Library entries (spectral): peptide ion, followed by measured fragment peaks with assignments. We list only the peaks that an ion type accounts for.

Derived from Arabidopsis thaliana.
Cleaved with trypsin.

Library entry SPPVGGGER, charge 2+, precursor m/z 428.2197
157.10 27 [a_2]
169.13 5 [internal PV-CO]
175.12 6 [y_1]
185.09 9 [b_2]
197.13 2 [internal PV]
264.13 2 [b_3-H2O]
282.14 3 [b_3]
336.17 6 [y_7²⁺]
384.70 15 [y_8²⁺]
418.20 1 [y_4]
475.22 19 [y_5]
574.29 17 [y_6]
653.34 2 [y_7-H2O]
654.32 5 [y_7-NH3]
671.34 100 [y_7]
Conf.: 99%

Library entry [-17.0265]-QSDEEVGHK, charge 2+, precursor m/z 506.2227
147.11 49 [y_1]
167.09 9 [internal GH-CO]
171.08 25 [a_2]
181.06 30 [b_2-H2O]
185.06 8 [internal SD-H2O]
195.09 53 [internal GH]
199.07 22 [b_2]
203.07 6 [internal SD]
217.08 25 [internal DE-CO]
227.07 5 [internal DE-H2O]
241.08 14 [internal EE-H2O]
245.08 49 [internal DE]
259.09 7 [internal EE]
266.16 8 [y_2-H2O]
276.15 5 [y_5-H2O²⁺]
284.17 36 [y_2]
296.09 26 [b_3-H2O]
314.10 36 [b_3]
323.18 11 [y_3-H2O]
340.67 41 [y_6-H2O²⁺]
341.19 100 [y_3]
356.11 27 [internal DEE-H2O]
374.12 10 [internal DEE]
415.15 11 [a_4]
425.13 8 [b_4-H2O]
440.26 91 [y_4]
443.14 37 [b_4]
551.29 42 [y_5-H2O]
569.30 62 [y_5]
572.18 28 [b_5]
680.34 38 [y_6-H2O]
698.35 27 [y_6]
865.34 11 [b_8]
Conf.: 99%